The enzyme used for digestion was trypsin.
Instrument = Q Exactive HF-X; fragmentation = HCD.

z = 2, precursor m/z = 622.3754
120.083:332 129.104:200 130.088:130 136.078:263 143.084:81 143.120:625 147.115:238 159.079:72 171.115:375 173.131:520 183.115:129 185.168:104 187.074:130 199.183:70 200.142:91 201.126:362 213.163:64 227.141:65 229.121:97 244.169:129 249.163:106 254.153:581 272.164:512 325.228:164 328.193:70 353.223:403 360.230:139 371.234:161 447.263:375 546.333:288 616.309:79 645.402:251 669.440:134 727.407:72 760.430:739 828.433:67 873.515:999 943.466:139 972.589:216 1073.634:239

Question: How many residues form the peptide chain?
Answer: Number of residues: 12.

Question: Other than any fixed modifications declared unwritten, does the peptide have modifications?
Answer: The answer is no.

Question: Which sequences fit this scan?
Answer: GITVLDVVSNVK (99%)

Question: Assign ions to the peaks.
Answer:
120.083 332 unknown
129.104 200 y1-H2O
130.088 130 y1-NH3
136.078 263 unknown
143.084 81 unknown
143.120 625 a2
147.115 238 y1
159.079 72 unknown
171.115 375 b2
173.131 520 internal-TV-CO
183.115 129 internal-TV-H2O
185.168 104 internal-VL-CO
187.074 130 unknown
199.183 70 unknown
200.142 91 unknown
201.126 362 internal-TV
213.163 64 internal-VL
227.141 65 unknown
229.121 97 internal-LD
244.169 129 a3
249.163 106 unknown
254.153 581 b3-H2O
272.164 512 b3
325.228 164 unknown
328.193 70 internal-VLD
353.223 403 b4-H2O
360.230 139 y3
371.234 161 b4
447.263 375 y4
546.333 288 y5
616.309 79 unknown
645.402 251 y6
669.440 134 unknown
727.407 72 unknown
760.430 739 y7
828.433 67 unknown
873.515 999 y8
943.466 139 unknown
972.589 216 y9
1073.634 239 y10

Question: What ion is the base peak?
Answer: mz=873.515; ion=y8; description=the last 8 residues (LDVVSNVK), charge 1+